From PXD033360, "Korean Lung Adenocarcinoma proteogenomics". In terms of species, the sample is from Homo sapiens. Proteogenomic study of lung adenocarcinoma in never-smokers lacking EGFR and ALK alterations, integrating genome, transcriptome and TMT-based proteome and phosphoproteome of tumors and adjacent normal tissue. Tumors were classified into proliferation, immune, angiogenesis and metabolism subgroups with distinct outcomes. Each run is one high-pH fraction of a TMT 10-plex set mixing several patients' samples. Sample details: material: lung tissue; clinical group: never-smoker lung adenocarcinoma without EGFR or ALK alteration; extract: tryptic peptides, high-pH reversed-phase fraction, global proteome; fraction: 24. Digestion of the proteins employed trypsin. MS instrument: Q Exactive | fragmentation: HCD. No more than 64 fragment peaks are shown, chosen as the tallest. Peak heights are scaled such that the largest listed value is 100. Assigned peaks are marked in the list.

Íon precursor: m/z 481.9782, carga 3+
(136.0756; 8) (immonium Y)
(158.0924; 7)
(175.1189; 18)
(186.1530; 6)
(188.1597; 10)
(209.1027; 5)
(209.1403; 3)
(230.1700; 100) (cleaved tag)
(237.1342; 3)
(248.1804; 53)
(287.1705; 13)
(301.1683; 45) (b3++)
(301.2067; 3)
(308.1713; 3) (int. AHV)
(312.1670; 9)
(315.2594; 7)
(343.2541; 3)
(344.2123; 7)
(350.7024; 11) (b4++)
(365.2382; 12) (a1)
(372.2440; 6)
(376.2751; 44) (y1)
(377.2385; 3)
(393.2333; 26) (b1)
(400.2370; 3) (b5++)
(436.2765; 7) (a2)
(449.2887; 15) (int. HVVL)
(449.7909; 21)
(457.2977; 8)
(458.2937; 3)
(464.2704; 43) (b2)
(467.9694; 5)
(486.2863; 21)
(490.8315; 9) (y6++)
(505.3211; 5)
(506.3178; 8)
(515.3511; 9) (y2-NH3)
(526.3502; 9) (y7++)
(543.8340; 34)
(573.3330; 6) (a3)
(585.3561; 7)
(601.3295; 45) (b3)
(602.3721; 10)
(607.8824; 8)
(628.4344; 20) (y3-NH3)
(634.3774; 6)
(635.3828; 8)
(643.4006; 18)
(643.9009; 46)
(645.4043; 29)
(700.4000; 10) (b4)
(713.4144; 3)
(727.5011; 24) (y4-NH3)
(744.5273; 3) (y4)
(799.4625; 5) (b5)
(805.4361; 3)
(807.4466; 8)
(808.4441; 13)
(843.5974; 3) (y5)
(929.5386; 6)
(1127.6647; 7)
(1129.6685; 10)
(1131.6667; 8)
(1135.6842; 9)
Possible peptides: {"(+229.16)-YAHVVLRK(+229.16)": 0.99}
Chemical formula: C62[13C]8H116N16[15N]2O14; Matched intensity: 50%; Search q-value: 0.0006; Source protein: Small ribosomal subunit protein uS13 (RPS18, P62269); Protein positions: 40-47